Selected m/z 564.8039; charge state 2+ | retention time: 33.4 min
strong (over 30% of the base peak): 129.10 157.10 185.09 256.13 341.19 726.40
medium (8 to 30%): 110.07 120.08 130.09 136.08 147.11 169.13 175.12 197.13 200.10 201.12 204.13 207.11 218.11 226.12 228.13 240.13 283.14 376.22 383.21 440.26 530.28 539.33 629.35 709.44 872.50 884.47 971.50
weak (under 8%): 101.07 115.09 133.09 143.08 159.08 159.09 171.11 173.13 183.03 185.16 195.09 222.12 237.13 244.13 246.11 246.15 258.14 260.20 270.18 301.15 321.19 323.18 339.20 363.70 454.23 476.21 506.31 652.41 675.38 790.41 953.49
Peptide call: (-17.03)-QKVDWLTQK (prob. 90%)
Modifications: cyclisation to pyroglutamate on the N-terminus | Precursor error: -3.8 ppm | Cleavages seen: 5 of 8 | Stretches of unproven order: Q1-K2, W5-L6, T7-Q8
Labelled peaks: 147.11 is y1, 376.22 is y3, 675.38 is y5, 790.41 is y6, 240.13 is b2, 339.20 is b3, 454.23 is b4, 129.10 is y1-H2O, 130.09 is y1-NH3, 258.14 is y2-NH3, 222.12 is b2-H2O, 321.19 is b3-H2O, 101.07 is immonium Q, 159.09 is immonium W

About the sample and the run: Sample: Prorocentrum donghaiense. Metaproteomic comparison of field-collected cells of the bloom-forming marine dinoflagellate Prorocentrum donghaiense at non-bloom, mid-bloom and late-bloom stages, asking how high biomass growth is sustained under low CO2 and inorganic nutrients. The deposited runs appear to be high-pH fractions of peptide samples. Sample conditions: material: cells (field phytoplankton); setting: coastal sea, dinoflagellate bloom area; extract: tryptic peptides, high-pH reversed-phase fraction. Peptides were generated by digestion with trypsin. The measurements used Q Exactive HF as the mass spectrometer and HCD for fragmentation.